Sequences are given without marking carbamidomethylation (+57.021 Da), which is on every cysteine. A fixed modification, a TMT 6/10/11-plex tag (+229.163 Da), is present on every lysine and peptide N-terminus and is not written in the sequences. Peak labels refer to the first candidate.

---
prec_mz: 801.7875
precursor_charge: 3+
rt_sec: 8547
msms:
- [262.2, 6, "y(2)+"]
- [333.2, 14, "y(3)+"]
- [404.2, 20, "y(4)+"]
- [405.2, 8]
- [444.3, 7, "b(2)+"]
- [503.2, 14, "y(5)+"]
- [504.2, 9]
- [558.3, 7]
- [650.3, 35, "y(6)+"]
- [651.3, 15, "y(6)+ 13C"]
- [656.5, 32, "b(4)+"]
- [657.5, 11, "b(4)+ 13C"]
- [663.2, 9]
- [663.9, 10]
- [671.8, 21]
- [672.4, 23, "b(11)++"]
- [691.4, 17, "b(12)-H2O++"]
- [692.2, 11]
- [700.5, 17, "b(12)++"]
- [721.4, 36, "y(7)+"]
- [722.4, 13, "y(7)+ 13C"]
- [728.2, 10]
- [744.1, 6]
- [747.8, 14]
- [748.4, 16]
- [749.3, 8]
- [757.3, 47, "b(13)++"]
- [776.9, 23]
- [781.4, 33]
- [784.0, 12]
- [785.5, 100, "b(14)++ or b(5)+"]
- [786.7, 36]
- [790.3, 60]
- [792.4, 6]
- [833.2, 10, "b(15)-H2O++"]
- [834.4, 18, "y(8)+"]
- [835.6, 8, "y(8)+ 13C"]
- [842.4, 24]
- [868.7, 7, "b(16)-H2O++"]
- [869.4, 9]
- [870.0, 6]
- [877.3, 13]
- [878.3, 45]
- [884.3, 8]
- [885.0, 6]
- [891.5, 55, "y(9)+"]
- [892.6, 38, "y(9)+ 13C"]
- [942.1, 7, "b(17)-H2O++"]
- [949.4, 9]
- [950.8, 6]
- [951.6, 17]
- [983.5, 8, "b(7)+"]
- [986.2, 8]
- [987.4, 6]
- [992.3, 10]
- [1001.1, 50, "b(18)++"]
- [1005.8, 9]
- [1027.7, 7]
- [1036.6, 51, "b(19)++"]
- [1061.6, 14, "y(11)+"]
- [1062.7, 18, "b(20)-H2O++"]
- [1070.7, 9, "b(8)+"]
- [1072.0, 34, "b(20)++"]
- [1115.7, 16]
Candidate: TILVEPTSGNTGIGLAFVAASR (confidence 0.99)
PTMs: only the fixed ones; Mass error: +1.4 ppm; Bond coverage: 14 of 21; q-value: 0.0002; Protein: Cysteine synthase (PAPYR_5938, A0ABQ8UGJ7); Location: 154-175; Measured neutral mass: 2402.341 Da; Order not fixed by the main ion series: T1-I2, L3-V4, E5-T7, G9-T11, S21-R22

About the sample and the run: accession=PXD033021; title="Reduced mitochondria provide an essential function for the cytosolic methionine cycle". The sample material stems from Paratrimastix pyriformis. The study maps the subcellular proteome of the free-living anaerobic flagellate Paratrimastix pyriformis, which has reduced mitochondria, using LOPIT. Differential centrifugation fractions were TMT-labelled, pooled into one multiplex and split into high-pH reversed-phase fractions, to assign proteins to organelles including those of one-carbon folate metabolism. Recorded for this sample: material: cells; tmt channels: differential centrifugation subcellular fractions (LOPIT). Digestion: trypsin. For these measurements the instrument was Orbitrap Fusion and fragmentation was done by CID. Fragments were measured at unit resolution, so match them within 0.5 m/z.